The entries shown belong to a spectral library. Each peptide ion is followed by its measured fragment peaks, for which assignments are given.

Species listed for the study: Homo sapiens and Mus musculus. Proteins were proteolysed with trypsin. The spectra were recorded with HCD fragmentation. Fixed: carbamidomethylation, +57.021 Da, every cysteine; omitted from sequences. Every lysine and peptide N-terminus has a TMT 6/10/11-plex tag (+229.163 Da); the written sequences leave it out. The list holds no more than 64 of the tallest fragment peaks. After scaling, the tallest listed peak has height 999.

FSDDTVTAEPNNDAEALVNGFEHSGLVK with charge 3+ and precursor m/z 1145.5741
110.0706 | 122 "immonium H"
175.1185 | 161
181.0965 | 162
212.1018 | 149
227.1014 | 142
230.1694 | 999 "tag ion"
315.2589 | 267
326.1465 | 128 "int(PNN)"
331.2176 | 116
343.2539 | 324
356.1448 | 163
376.2753 | 703 "y1+"
397.7320 | 105
441.1727 | 289 "int(PNND)"
455.2818 | 184
456.3388 | 197
461.7642 | 120
475.3440 | 196 "y2+"
478.2858 | 212
487.2616 | 253
490.2740 | 484
494.2768 | 172
539.8087 | 309
579.2973 | 192 "b3+"
585.3808 | 167
600.3464 | 104
604.3312 | 137
605.3829 | 162
624.2308 | 122
641.2516 | 120 "int(PNNDAE)"
645.4479 | 251 "y4+"
681.3758 | 238
694.3234 | 390 "b4+"
732.4802 | 435 "y5+"
794.4609 | 194
795.3727 | 277 "b5+"
807.4670 | 123
860.4392 | 124
869.5393 | 205 "y6+"
894.4443 | 307 "b6+"
922.5312 | 233
951.4767 | 104
975.4622 | 131
977.4728 | 127 "b7-H2O+"
979.5344 | 217
987.5471 | 686
995.4874 | 303 "b7+"
998.5806 | 131 "y7+"
1066.5240 | 239 "b8+"
1078.6124 | 158
1102.5759 | 145
1137.0688 | 109
1195.5657 | 833 "b9+"
1202.6677 | 120 "y9+"
1203.6691 | 141 "y9+ M+1"
1207.6497 | 206
1208.6719 | 143
1316.7039 | 278 "y10+"
1377.7642 | 163
1416.7788 | 103
1431.7114 | 127
1490.8385 | 121
1561.8715 | 139
1706.7739 | 110 "b14+"
How sure: 99%